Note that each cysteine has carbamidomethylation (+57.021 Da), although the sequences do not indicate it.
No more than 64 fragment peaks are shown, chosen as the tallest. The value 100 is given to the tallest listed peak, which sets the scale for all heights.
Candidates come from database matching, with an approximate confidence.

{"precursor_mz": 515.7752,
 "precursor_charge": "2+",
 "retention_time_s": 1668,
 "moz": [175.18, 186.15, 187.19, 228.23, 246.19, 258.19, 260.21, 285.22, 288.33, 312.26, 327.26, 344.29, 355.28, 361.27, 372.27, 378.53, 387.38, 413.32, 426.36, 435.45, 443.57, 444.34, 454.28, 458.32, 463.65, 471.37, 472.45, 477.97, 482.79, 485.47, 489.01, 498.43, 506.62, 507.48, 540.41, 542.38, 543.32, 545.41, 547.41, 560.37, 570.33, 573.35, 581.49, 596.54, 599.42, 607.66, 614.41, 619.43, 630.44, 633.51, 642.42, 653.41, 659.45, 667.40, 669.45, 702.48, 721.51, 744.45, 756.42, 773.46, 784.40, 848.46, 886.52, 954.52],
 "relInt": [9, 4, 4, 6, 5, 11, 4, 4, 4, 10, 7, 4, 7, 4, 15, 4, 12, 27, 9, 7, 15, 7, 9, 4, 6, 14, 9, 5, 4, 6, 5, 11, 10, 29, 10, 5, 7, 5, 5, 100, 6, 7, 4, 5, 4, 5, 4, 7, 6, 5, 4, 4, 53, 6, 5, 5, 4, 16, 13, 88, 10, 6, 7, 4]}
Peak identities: y1 = 175.18; y2 = 312.26; y3 = 413.32; y4 = 560.37; y5 = 659.45; y6 = 773.46; y6++ = 387.38; y7 = 886.52; b3 = 258.19; b4 = 372.27; b5 = 471.37; y4-H2O = 542.38; y4-NH3 = 543.32; y5-NH3 = 642.42; y6-NH3 = 756.42; b4-NH3 = 355.28; b5-NH3 = 454.28; b7-NH3 = 702.48; a4 = 344.29; precursor-H2O++ = 506.62
Top candidate: SGLNVFTHR
Certainty: very strong, 99%
Modifications: none | Theoretical neutral mass: 1029.5356 Da | Bonds covered: 7 of 8 | Neutral mass: 1029.536 Da | Order taken from the database: S1-G2

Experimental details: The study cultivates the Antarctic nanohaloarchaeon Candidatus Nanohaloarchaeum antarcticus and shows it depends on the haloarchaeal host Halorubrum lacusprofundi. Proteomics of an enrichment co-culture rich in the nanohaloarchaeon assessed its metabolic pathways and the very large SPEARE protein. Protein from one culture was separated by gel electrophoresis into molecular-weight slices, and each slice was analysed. Experimental condition: run type: fraction series; organism: Candidatus Nanohaloarchaeum antarcticus with Halorubrum lacusprofundi (enrichment co-culture); material: cells (whole cell protein extract); extract: SDS-PAGE gel slice, in-gel trypsin digest; fraction: gel slice 52-95 kDa. Digestion protease: trypsin. Source instrument: Orbitrap Fusion Lumos. Fragment m/z values are accurate only to about 0.5.